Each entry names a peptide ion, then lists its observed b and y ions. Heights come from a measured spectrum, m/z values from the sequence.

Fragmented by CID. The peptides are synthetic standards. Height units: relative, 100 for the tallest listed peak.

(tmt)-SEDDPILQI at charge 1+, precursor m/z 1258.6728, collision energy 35
446.245 3 b2
561.272 25 b3
583.381 2 y5
676.299 100 b4
773.352 4 b5
886.436 23 b6
999.520 33 b7
1127.578 45 b8

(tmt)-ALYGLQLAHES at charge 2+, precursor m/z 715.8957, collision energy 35
301.207 2 b1
372.151 9 y3
414.291 2 b2
443.188 3 y4
556.273 3 y5
565.796 1 y10++
577.355 4 b3
598.853 25 b9++
634.376 13 b4
663.374 100 b10++
684.331 19 y6
747.460 6 b5
854.437 2 y8
875.519 18 b6
988.603 16 b7
1017.500 2 y9
1059.640 42 b8
1130.584 2 y10

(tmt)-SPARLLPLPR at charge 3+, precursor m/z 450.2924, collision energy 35
175.119 9 y1
241.658 5 y4++
272.172 7 y2
298.200 1 y5++
317.202 10 b1
321.200 44 b4++
377.742 8 b5++
385.256 5 y3
414.255 1 b2
432.793 6 y7++
434.284 18 b6++
468.311 1 y8++
482.309 82 y4
482.811 25 b7++
485.292 12 b3
516.837 8 y9++
539.353 100 b8++
587.879 30 b9++
595.393 28 y5
708.477 22 y6
867.561 1 b6

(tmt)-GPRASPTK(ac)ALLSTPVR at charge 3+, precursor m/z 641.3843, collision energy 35
270.676 6 b3++
287.192 1 b1
336.706 2 y6++
349.711 5 b5++
371.240 6 y3
398.237 2 b6++
428.766 2 y8++
448.761 2 b7++
472.288 12 y4
513.819 2 y9++
533.814 12 b8++
540.346 3 b3
559.320 34 y5
564.343 1 y10++
569.333 73 b9++
611.383 7 b4
612.869 12 y11++
625.875 100 b10++
656.385 2 y12++
672.404 28 y6
682.417 43 b11++
691.904 1 y13++
698.415 3 b5
725.933 16 b12++
769.954 2 y14++
776.456 10 b13++
785.488 17 y7
824.983 1 b14++
856.525 12 y8
874.517 14 b15++
896.515 4 b7
1026.631 2 y9
1066.621 2 b8
1127.678 2 y10
1137.658 2 b9

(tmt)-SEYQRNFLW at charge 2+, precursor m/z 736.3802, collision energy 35
317.202 4 b1
318.181 3 y2
446.245 15 b2
447.238 11 b5++
504.259 16 b6++
513.761 2 y7++
577.793 4 b7++
578.283 43 y8++
579.293 1 y4
609.308 9 b3
634.335 100 b8++
863.452 4 y6
893.468 3 b5
1007.511 1 b6
1026.516 17 y7
1154.579 4 b7
1155.558 6 y8
1267.663 4 b8

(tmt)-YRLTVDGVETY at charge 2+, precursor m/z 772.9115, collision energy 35
283.129 2 y2
431.771 2 b5++
489.285 100 b6++
517.795 5 b7++
549.335 1 b2
567.329 8 b8++
568.261 1 y5
631.851 42 b9++
682.375 26 b10++
763.466 6 b4
862.535 2 b5
977.562 13 b6
1034.583 2 b7
1133.652 7 b8
1262.694 6 b9

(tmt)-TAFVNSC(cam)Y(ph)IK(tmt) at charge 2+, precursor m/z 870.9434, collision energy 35
331.218 23 b1
376.276 100 y1
402.255 43 b2
489.360 18 y2
490.230 3 y5++
547.251 1 y6++
549.323 78 b3
648.392 72 b4
670.320 5 y8++
732.389 14 y3
762.435 58 b5
849.467 40 b6
892.420 10 y4
979.452 56 y5
1009.497 11 b7
1093.495 77 y6
1192.563 47 y7
1252.527 14 b8
1339.632 40 y8
1365.611 51 b9
1410.669 22 y9